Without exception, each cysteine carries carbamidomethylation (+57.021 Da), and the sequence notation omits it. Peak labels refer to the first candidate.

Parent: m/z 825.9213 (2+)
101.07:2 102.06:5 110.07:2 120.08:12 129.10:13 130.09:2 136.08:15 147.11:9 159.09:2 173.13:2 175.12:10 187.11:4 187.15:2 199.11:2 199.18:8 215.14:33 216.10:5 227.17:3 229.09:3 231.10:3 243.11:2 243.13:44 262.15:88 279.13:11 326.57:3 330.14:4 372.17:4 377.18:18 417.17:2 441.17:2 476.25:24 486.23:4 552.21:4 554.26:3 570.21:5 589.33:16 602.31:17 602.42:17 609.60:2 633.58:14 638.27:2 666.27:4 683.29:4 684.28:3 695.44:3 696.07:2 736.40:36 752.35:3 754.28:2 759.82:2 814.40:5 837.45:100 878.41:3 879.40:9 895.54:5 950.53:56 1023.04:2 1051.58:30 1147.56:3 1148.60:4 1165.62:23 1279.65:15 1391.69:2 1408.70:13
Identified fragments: 175.12 -> y1 | 262.15 -> y2 | 377.18 -> y3 | 476.25 -> y4 | 589.33 -> y5 | 736.40 -> y6 | 837.45 -> y7 | 950.53 -> y8 | 1051.58 -> y9 | 1165.62 -> y10 | 1279.65 -> y11 | 1408.70 -> y12 | 243.13 -> b2 | 372.17 -> b3 | 486.23 -> b4 | 814.40 -> b7 | 1148.60 -> y10-NH3 | 1391.69 -> y12-NH3 | 683.29 -> b6-H2O | 684.28 -> b6-NH3 | 215.14 -> a2 | 216.10 -> internal NT | 229.09 -> internal NN | 330.14 -> internal NNT | 102.06 -> immonium E | 120.08 -> immonium F
Interpretation: IEENNTLTFIVDSR (99%)
PTMs: none
Mass error: +1.2 ppm
Intensity explained: 74%
Backbone bonds with an ion: 12 of 13
From protein: Large ribosomal subunit protein uL23 (RPL23A, P41165)
Taxon: Trypanosoma brucei
Neutral mass: 1649.828 Da
Order taken from the database: I1-E2

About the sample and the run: The sample was sourced from Trypanosoma brucei. The sample: material: cells; time: bloodstream form. Protease for the digest: trypsin. The mass spectrometer used for acquisition was Q Exactive. The software merged each recognised isotope cluster into one peak at charge 1.